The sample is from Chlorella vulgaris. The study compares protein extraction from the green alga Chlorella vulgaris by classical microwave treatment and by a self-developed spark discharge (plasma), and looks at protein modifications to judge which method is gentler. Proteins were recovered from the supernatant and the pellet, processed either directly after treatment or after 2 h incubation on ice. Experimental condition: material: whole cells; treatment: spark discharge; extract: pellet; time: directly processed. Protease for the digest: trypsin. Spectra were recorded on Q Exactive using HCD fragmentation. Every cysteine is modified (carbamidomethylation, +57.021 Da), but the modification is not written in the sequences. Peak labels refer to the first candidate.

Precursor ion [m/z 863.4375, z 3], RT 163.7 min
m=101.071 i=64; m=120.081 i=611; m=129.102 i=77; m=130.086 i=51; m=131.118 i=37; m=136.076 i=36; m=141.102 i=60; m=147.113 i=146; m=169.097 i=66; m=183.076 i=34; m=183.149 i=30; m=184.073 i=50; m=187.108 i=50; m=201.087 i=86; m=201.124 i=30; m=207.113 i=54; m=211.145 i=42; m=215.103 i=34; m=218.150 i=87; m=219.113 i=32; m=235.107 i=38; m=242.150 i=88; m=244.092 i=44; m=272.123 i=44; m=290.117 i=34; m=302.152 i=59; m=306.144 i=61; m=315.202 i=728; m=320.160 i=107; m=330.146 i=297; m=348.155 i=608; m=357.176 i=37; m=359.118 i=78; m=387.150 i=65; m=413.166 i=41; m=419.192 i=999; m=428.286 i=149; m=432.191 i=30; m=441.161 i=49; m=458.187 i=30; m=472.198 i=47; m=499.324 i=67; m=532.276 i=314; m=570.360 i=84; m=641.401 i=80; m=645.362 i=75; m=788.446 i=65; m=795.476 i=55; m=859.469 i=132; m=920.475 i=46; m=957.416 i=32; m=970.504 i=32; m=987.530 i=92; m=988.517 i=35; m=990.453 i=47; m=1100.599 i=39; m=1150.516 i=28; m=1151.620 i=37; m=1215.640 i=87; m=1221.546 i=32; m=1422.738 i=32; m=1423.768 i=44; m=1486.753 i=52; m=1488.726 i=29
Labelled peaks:
m/z 147.113: y1 +K
m/z 218.150: y2 +A
m/z 315.202: y3 +P
m/z 428.286: y4 +L
m/z 499.324: y5 +A
m/z 570.360: y6 +A
m/z 641.401: y7 +A
m/z 859.469: y9 +AM[+15.9949]
m/z 987.530: y10 +Q
m/z 1215.640: y12 +DL
m/z 1486.753: y15 +GDV
m/z 201.087: b2 +[+42.0106]-AS
m/z 348.155: b3 +F
m/z 419.192: b4 +A
m/z 532.276: b5 +L
m/z 645.362: b6 +L
m/z 129.102: y1-H2O
m/z 130.086: y1-NH3
m/z 201.124: y2-NH3
m/z 795.476: y9-CH4SO
m/z 970.504: y10-NH3
m/z 183.076: b2-H2O
m/z 330.146: b3-H2O
m/z 320.160: a3
m/z 141.102: int(PA-CO)
m/z 169.097: int(PA)
m/z 183.149: int(LP-CO)
m/z 187.108: int(DV-CO)
m/z 207.113: int(SF-CO)
m/z 211.145: int(LP)
m/z 215.103: int(DV)
m/z 219.113: int(FA)
m/z 235.107: int(SF)
m/z 242.150: int(LQ)
m/z 244.092: int(QD)
m/z 272.123: int(DVG)
m/z 290.117: int(AM[+15.9949]A)
m/z 306.144: int(SFA)
m/z 357.176: int(LQD)
m/z 359.118: int(QDD)
m/z 387.150: int(DDVG)
m/z 458.187: int(QDDV)
m/z 101.071: imm(Q)
m/z 120.081: imm(F)
Proposed sequence: [+42.0106]-ASFALLQDDVGDVDLQAM[+15.9949]AAALPAK [0.99]
PTMs: acetylation on the N-terminus and oxidation on M18
Monoisotopic mass: 2587.2840 Da
Precursor error: +2.6 ppm
Neutral mass: 2587.291 Da
Stretches of unproven order: A1-S2, Q7-V10, G11-V13, D14-L15, A17-M18